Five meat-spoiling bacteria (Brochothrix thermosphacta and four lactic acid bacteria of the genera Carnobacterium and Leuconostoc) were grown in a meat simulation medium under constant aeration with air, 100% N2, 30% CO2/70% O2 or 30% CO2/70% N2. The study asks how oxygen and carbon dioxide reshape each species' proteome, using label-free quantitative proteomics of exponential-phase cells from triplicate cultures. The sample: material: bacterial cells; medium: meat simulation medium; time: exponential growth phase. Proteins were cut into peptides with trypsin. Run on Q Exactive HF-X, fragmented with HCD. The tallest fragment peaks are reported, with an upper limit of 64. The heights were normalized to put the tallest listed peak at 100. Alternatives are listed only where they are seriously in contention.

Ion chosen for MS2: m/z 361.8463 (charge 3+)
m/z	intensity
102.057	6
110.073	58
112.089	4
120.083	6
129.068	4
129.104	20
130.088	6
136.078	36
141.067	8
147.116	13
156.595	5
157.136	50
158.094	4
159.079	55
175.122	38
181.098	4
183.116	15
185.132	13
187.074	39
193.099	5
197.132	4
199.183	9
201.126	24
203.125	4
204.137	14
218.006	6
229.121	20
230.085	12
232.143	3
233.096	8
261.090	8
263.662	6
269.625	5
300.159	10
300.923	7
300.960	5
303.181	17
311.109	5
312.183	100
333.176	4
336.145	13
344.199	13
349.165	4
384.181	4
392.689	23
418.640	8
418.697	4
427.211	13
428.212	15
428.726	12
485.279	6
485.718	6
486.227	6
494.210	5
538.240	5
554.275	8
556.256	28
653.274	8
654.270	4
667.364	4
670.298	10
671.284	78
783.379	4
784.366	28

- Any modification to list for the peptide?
  Yes: deamidation on N5.

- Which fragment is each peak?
  - imm. E, 102.057
- imm. H, 110.073
- imm. R-NH3, 112.089
- y2(2+), 156.595
- internal AL-CO, 157.136
- y1-NH3, 158.094
- internal DA-CO, 159.079
- y1, 175.122
- internal AL, 185.132
- internal DA, 187.074
- a2, 201.126
- b2, 229.121
- y4-H2O(2+), 269.625
- b3, 300.159
- y2, 312.183
- y5(2+), 336.145
- y6(2+), 392.689
- y3, 427.211
- y8(2+), 485.718
- y4-H2O, 538.240
- y4, 556.256
- y5-H2O, 653.274
- y5, 671.284
- y6, 784.366

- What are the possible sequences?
  IDALN(+0.98)EDHR (confident)

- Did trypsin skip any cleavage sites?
  The peptide contains none.